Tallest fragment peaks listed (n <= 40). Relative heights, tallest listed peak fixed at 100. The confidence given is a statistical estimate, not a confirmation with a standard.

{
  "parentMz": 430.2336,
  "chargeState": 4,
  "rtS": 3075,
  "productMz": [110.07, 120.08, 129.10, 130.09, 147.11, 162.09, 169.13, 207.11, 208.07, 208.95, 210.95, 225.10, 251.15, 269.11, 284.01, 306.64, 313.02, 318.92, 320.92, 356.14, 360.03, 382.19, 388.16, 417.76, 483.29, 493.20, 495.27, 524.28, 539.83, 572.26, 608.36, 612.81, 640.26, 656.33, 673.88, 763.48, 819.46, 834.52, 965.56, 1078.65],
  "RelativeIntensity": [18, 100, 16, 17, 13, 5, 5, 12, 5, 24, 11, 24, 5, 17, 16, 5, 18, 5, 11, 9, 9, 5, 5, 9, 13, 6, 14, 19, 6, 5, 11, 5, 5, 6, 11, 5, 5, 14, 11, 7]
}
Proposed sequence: FSHMHLMAFRKISL
Confidence: very strong
PTMs: none; Monoisotopic mass: 1716.8956 Da; Matched intensity: 63%; Source protein: S-adenosylmethionine sensor upstream of mTORC1 (SAMTOR, Q1RMZ1); Observed mass: 1716.905 Da
Peak labels: 110.07 (imm(H)); 120.08 (imm(F)); 207.11 (a2); 225.10 (internal SH); 251.15 (internal HL); 269.11 (internal HM); 356.14 (internal SHM); 382.19 (internal MHL); 417.76 (y7++); 483.29 (y8++); 493.20 (internal SHMH); 495.27 (y12+++); 524.28 (y13+++); 539.83 (y9++); 608.36 (y10++); 640.26 (b5); 673.88 (y11++); 763.48 (y6); 834.52 (y7); 965.56 (y8); 1078.65 (y9)

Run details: Organism(s): Homo sapiens. The technique used to fragment the peptides was HCD.